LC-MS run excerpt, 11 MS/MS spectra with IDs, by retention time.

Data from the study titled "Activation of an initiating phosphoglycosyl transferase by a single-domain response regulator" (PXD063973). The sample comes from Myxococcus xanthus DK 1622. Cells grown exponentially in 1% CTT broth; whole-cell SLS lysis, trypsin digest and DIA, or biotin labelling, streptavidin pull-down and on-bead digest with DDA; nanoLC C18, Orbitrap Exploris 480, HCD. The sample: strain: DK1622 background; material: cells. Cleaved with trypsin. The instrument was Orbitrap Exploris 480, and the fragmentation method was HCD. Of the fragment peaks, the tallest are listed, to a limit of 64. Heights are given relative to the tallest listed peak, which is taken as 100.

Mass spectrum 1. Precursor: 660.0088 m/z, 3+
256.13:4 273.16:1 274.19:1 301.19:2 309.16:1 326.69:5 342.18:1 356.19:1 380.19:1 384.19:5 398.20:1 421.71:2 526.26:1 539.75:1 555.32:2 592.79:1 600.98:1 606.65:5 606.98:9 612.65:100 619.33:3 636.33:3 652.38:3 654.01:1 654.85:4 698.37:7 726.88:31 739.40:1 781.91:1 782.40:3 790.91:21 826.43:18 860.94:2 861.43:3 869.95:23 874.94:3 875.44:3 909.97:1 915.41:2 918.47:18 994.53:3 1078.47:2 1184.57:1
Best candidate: AAPSAQGSASRPASSPPVPSR
ID confidence: 99%
Other candidates: none
Ions assigned: 612.65 (y19(3+)), 726.88 (y15(2+)), 869.95 (y18(2+)), 790.91 (y16(2+)), 826.43 (y8), 918.47 (y19(2+)), 698.37 (y14(2+)), 326.69 (y6(2+)), 384.19 (internal-PSAQ), 256.13 (internal-APS), 654.85 (y13(2+)), 636.33 (y20(3+)), 861.43 (y18-17(2+)), 782.40 (y16-17(2+)), 652.38 (y6), 619.33 (y12(2+)), 994.53 (y10), 860.94 (y18-18(2+)), 555.32 (y5), 309.16 (b4-18), 398.20 (b5), 380.19 (b5-18), 526.26 (b6), 342.18 (y3-17), 739.40 (y7), 654.01 (precursor-18(3+)), 781.91 (y16-18(2+)), 909.97 (y19-17(2+))

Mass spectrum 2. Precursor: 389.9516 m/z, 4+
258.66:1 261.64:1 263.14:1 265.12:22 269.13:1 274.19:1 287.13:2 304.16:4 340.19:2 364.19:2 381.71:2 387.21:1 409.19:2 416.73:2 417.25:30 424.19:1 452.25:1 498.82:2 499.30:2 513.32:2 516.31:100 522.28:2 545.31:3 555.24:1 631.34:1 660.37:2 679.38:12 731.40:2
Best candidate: SAHQMVATAEDLKR
ID confidence: 90%
Other candidates: none
Ions assigned: 513.32 (y4-18), 416.73 (y7(2+)), 731.40 (y6), 660.37 (y5), 452.25 (y8(2+)), 631.34 (y11(2+)), 555.24 (b5), 424.19 (b4)

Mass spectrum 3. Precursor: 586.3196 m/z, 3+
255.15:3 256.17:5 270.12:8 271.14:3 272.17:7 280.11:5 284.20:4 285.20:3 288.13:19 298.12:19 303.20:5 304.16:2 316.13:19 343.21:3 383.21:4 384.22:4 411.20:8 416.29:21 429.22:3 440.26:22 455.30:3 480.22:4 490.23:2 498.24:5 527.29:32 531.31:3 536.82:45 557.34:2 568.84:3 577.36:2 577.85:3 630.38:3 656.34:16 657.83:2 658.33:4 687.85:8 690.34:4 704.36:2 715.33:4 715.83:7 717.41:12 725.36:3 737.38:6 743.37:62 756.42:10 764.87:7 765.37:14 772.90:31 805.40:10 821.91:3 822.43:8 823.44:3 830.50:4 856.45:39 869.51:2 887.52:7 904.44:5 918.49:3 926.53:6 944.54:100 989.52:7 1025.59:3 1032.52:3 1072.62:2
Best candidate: IVAVGEGVKDVTVGEER
ID confidence: 90%
Other candidates: none
Ions assigned: 772.90 (y15(2+)), 822.43 (y16(2+)), 687.85 (y13(2+)), 737.38 (y14(2+)), 904.44 (y8), 690.34 (y6), 284.20 (b3), 1032.52 (y9), 304.16 (y2), 490.23 (y4)
Likely co-fragmented peptide: VKGGLSVDIGVK (2+, m/z 586.35): 303.20 (y3), 416.29 (y4), 455.30 (b5), 531.31 (y5), 630.38 (y6), 717.41 (y7), 756.42 (b8), 830.50 (y8), 869.51 (b9), 887.52 (y9), 926.53 (b10), 944.54 (y10), 1025.59 (b11)

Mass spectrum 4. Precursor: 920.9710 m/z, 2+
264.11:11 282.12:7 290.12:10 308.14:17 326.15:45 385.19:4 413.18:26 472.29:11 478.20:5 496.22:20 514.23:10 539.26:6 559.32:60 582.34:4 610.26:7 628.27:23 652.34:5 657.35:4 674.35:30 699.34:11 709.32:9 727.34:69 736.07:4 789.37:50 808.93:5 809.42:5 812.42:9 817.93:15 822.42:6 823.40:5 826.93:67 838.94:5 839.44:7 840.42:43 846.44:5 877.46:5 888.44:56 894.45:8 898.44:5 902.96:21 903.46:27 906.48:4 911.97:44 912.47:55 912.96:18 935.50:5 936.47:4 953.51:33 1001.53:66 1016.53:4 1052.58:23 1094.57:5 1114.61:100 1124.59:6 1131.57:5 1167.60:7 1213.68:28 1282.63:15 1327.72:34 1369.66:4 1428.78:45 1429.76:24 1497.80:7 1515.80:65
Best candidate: STHSTNVLLVDDSPTVR
ID confidence: 99%
Other candidates: none
Ions assigned: 1114.61 (y10), 727.34 (b7), 826.93 (y15(2+)), 1001.53 (y9), 1515.80 (y14), 559.32 (y5), 888.44 (y8), 912.47 (precursor-17(2+)), 789.37 (y7), 326.15 (b3), 1428.78 (y13), 911.97 (precursor-18(2+)), 840.42 (b8), 1327.72 (y12), 953.51 (b9), 674.35 (y6), 1213.68 (y11), 413.18 (b4), 628.27 (b6), 1052.58 (b10), 496.22 (b5-18), 308.14 (b3-18), 817.93 (y15-18(2+)), 1282.63 (b12), 472.29 (y4), 514.23 (b5), 709.32 (b7-18), 1497.80 (y14-18), 610.26 (b6-18), 1167.60 (b11), 822.42 (b8-18), 877.46 (y16(2+)), 823.40 (b8-17), 935.50 (b9-18), 1369.66 (b13), 385.19 (a4), 936.47 (b9-17)

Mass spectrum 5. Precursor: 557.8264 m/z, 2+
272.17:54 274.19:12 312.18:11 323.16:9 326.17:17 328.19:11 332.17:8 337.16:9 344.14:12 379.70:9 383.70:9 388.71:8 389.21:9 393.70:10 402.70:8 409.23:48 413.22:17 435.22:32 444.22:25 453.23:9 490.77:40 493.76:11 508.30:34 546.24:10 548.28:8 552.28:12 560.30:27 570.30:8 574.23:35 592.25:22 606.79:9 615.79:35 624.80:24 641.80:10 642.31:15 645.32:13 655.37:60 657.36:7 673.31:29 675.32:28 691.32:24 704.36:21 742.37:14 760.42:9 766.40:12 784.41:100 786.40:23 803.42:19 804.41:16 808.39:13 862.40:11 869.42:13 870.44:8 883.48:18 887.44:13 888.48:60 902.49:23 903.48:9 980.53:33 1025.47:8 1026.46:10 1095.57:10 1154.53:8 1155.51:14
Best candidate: LVVVSEVDVR
ID confidence: 90%
Other candidates: none
Ions assigned: 786.40 (y7-17), 902.49 (y8), 704.36 (y6), 803.42 (y7), 274.19 (y2), 393.70 (y7-17(2+)), 389.21 (y3)
Likely co-fragmented peptide: ETSHHVLTVEDPVEFVHPR (4+, m/z 557.78): 272.17 (y2), 409.23 (y3), 508.30 (y4), 592.25 (b5), 655.37 (y5), 691.32 (b6), 784.41 (y6), 883.48 (y7), 980.53 (y8)

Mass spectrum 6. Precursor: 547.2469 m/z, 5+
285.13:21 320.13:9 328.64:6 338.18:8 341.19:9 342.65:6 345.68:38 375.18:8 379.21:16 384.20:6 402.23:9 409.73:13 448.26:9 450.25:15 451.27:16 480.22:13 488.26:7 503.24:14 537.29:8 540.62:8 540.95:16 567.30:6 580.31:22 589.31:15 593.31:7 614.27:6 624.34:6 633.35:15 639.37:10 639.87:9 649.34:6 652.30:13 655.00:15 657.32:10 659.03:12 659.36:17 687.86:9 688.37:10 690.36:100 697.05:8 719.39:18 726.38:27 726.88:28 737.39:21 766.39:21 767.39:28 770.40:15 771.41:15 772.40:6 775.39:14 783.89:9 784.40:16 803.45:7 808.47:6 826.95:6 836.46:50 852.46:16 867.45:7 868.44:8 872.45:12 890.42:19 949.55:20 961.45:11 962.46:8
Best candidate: FHSNQSADVFHMGQNAADWTFHGK
ID confidence: 90%
Other candidates: none
Ions assigned: 285.13 (b2), 890.42 (y7), 589.31 (y5), 775.39 (y6), 961.45 (y8), 341.19 (y3), 488.26 (y4), 614.27 (b5)

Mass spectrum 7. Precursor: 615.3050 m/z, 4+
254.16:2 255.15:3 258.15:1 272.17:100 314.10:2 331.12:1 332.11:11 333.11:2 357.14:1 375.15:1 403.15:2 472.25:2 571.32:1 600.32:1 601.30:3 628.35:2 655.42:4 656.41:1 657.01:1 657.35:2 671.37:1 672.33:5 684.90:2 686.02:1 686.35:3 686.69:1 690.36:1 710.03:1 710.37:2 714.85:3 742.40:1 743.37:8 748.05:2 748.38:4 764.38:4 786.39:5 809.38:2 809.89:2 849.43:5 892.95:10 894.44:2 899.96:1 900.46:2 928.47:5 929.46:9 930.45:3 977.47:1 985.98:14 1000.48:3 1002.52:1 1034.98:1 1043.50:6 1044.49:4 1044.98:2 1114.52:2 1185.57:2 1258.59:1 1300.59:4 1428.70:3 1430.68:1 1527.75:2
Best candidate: TDDASGIVKDANAWAAETVRDPR
ID confidence: 90%
Other candidates: none
Ions assigned: 272.17 (y2), 332.11 (b3), 786.39 (y14(2+)), 748.38 (y21(3+) isotope), 255.15 (y2-17), 314.10 (b3-18), 900.46 (y16(2+) isotope), 748.05 (y21(3+)), 254.16 (y2-18), 403.15 (b4), 657.35 (y18(3+) isotope), 472.25 (y8(2+)), 899.96 (y16(2+)), 258.15 (internal-SGI), 657.01 (y18(3+)), 686.02 (y19(3+)), 375.15 (a4), 1258.59 (b13), 331.12 (internal-DASG)

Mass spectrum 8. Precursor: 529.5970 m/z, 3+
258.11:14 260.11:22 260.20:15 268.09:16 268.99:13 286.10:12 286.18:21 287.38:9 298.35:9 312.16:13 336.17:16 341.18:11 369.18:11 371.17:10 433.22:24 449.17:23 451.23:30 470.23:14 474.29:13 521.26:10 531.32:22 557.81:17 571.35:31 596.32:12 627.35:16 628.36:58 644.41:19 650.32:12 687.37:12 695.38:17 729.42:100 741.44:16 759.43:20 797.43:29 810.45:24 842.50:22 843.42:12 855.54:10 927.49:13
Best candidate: DTSYMFITGPDVIK
ID confidence: 90%
Other candidates: none
Ions assigned: 729.42 (y7), 628.36 (y6), 571.35 (y5), 449.17 (b4-18), 842.50 (y8), 286.18 (y5(2+)), 260.20 (y2), 474.29 (y4), 286.10 (b3-18), 369.18 (internal-GPDV)

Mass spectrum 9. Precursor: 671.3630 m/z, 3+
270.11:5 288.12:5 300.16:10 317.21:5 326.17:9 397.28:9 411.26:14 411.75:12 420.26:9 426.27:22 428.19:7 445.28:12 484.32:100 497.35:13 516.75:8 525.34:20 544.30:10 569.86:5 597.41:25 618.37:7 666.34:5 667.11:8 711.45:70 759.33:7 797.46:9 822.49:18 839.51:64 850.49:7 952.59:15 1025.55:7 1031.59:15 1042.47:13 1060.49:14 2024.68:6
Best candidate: LGETTMSGPWLQNLPIVR
ID confidence: 90%
Other candidates: none
Ions assigned: 484.32 (y4), 711.45 (y6), 839.51 (y7), 597.41 (y5), 822.49 (y7-17), 952.59 (y8), 1060.49 (b10), 1042.47 (b10-18), 411.75 (y7-17(2+)), 300.16 (b3), 420.26 (y7(2+)), 618.37 (y10(2+)), 428.19 (internal-SGPW), 759.33 (b8-18), 270.11 (internal-GET-18), 288.12 (internal-GET)

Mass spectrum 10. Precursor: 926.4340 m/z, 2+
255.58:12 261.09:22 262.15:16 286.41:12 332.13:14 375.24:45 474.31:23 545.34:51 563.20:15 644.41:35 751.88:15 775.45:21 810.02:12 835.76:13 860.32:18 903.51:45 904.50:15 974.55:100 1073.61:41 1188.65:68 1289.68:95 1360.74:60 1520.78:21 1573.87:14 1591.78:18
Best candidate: EMAC[Carbamidomethyl]ATDVAQMVAVLSR
ID confidence: 90%
Other candidates: none
Ions assigned: 974.55 (y9), 1289.68 (y12), 1188.65 (y11), 1360.74 (y13), 545.34 (y5), 375.24 (y3), 903.51 (y8), 1073.61 (y10), 644.41 (y6), 474.31 (y4), 261.09 (b2), 775.45 (y7), 1520.78 (y14), 860.32 (b8-18), 1591.78 (y15), 262.15 (y2), 751.88 (y14-18(2+)), 563.20 (b5), 332.13 (b3)

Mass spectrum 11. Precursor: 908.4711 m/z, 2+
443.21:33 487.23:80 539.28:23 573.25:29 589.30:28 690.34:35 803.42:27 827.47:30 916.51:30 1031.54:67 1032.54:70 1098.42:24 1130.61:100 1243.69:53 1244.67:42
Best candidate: LSDEQLVDLLTRLDEG
ID confidence: 90%
Other candidates: none
Ions assigned: 1130.61 (y10), 1032.54 (y9 isotope), 1031.54 (y9), 1243.69 (y11), 690.34 (y6), 916.51 (y8), 573.25 (b5), 589.30 (y5), 803.42 (y7)